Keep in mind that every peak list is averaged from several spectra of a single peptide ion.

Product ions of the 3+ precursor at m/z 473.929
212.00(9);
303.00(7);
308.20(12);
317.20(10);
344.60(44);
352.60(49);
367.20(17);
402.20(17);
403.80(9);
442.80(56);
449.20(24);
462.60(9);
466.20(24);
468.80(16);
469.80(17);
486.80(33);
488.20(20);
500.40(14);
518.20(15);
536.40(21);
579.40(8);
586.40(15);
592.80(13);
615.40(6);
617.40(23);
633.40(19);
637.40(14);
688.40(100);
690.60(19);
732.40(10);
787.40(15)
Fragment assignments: 308.20: a3 or b6-H2O²⁺ | 317.20: b6²⁺ | 344.60: y6²⁺ | 402.20: b8²⁺ | 442.80: y8²⁺ | 449.20: b4 | 488.20: y4 | 518.20: b5-H2O | 536.40: b5 | 586.40: y11²⁺ | 615.40: b6-H2O | 617.40: y5 | 633.40: b6 | 688.40: y6 | 732.40: b7 | 787.40: y7
Proposed sequence: FTSLSPVAEDLLK
Confidence: 99%
PTMs: none | Bond coverage: 7 of 12

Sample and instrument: organism=Danio rerio. Method used for fragmentation: CID. Fragment tolerance: 0.5 m/z.